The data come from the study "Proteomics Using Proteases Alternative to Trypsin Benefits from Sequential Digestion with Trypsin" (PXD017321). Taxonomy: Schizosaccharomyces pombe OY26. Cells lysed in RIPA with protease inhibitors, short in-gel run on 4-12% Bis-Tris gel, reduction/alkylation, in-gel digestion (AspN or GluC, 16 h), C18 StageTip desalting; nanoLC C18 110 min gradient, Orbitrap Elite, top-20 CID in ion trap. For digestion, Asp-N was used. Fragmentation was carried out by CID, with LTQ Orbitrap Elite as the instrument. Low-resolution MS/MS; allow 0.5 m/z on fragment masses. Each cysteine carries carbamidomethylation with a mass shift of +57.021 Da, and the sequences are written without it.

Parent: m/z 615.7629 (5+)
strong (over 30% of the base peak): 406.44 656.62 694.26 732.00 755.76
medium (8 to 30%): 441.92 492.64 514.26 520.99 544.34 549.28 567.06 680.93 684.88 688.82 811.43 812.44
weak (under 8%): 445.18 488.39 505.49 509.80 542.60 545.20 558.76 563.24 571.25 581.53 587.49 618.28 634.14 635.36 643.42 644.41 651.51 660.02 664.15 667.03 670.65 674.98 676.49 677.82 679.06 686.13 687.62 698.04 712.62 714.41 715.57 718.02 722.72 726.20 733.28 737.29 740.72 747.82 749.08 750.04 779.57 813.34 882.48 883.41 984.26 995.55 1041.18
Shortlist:
- DKTKWGGKGVLKAVGNVNNIIAPAVVKANL | strong, 90%
Elemental formula: C139H236N40O38; Precursor error: +0.6 ppm; Explained intensity: 64%; Backbone bonds with an ion: 7 of 29; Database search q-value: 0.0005; From protein: Enolase 1-1 (eno101, P40370); Residues: 53-82; Protein's organism: Schizosaccharomyces pombe; Precursor neutral mass: 3073.778 Da
Peak assignments: 406.44 [y_8++], 441.92 [y_9++], 544.34 [y_5], 545.20 [y_5 isotope], 643.42 [y_6], 644.41 [y_6 isotope], 656.62 [b_19+++], 694.26 [b_20+++], 714.41 [y_7], 732.00 [b_21+++], 755.76 [b_22+++], 811.43 [y_8], 812.44 [y_8 isotope], 882.48 [y_9], 995.55 [y_10]